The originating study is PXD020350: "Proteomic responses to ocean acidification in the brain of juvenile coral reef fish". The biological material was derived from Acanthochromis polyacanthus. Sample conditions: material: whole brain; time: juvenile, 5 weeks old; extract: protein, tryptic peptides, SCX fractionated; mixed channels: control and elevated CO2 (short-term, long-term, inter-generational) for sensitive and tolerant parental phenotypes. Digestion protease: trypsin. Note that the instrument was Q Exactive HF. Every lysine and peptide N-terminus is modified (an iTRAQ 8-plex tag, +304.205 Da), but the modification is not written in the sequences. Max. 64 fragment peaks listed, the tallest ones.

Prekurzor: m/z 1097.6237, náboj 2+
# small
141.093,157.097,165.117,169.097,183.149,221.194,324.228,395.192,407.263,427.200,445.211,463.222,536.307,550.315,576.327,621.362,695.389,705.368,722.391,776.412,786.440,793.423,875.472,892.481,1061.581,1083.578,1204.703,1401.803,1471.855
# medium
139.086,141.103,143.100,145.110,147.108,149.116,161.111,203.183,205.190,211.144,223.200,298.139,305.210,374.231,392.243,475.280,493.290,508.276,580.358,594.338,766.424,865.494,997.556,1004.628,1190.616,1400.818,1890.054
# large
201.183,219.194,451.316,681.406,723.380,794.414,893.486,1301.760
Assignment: STTEAVPAEPLITEK
Match confidence: 0.99
Modified residues: only the fixed ones; Elemental formula: C83[13C]14H164N22[15N]2O32; Calculated mass: 2193.2354 Da; Observed mass: 2193.233 Da; Residues whose order the peaks leave open: P10-I12
Fragment assignments: int(PA-CO) = 141.103 | int(PA) = 169.097 | int(PL-CO) = 183.149 | int(PL) = 211.144 | int(PAE) = 298.139 | tag ion = 305.210 | int(PLI) = 324.228 | b1 = 392.243 | int(PAEP) = 395.192 | y1 = 451.316 | b2-H2O = 475.280 | b2 = 493.290 | int(PAEPL) = 508.276 | b3-H2O = 576.327 | y2 = 580.358 | b3 = 594.338 | int(PAEPLI) = 621.362 | y3 = 681.406 | a4 = 695.389 | b4-H2O = 705.368 | b4 = 723.380 | a5 = 766.424 | b5-H2O = 776.412 | b5 = 794.414 | a6 = 865.494 | b6-H2O = 875.472 | b6 = 893.486 | y6 = 1004.628 | b8 = 1061.581 | b9 = 1190.616 | y8 = 1204.703 | y9 = 1301.760 | y10 = 1400.818 | y11 = 1471.855